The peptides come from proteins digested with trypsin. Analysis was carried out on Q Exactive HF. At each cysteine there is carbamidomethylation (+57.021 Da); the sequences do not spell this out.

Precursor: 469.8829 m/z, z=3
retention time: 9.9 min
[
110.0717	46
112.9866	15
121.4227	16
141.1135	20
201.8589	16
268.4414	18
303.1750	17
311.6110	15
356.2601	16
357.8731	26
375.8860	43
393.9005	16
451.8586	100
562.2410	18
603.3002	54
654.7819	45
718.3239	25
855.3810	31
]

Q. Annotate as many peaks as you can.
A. 303.1750 = y2; 603.3002 = y4; 718.3239 = y5; 855.3810 = y6; 562.2410 = y8++; 654.7819 = y10++; 110.0717 = immonium H

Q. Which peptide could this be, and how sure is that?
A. VGQMHHDHYQR
Reliability: 99%

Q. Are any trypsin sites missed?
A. Count: 0.

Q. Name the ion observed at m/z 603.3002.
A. Assignment for m/z 603.3002: y4, i.e. the last 4 residues (HYQR), charge 1+.

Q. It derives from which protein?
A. Spore coat protein (BATR1942_14355, A0ABM5M180), residues 57 to 67.